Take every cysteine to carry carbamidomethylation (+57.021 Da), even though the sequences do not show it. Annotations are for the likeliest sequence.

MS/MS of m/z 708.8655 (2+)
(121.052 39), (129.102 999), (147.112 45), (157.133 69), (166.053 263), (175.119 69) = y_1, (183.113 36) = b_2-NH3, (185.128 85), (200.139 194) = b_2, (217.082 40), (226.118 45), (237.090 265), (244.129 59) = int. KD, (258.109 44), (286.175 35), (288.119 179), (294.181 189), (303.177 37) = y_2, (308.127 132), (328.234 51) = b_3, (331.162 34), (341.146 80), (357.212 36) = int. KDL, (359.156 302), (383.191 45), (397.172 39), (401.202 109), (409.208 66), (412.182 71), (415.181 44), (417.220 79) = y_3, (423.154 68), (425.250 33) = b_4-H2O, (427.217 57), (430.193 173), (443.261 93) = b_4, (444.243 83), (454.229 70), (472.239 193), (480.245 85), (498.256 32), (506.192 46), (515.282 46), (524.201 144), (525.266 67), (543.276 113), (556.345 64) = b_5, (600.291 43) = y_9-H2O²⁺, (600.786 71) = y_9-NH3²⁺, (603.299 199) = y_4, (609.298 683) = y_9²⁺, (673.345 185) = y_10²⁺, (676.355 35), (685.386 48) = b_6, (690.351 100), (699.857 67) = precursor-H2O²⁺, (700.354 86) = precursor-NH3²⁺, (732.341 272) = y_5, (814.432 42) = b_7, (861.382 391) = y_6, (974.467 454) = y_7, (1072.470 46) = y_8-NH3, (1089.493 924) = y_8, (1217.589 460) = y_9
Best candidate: AKKDLEEWNQR
Chance of being right: 99%
Mods: none
Calculated monoisotopic mass: 1415.7157 Da
Error: +0.5 ppm
Matched intensity: 51%
Bond coverage: 10 of 10
Measured neutral mass: 1415.716 Da

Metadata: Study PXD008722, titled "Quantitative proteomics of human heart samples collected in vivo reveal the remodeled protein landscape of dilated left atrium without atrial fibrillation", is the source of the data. Species sampled: Homo sapiens. The sample: material: right atrium biopsy; clinical group: mitral valve regurgitation; fraction: 7. Proteins were digested with trypsin. The mass spectrometer used was Q Exactive, with HCD as the fragmentation method.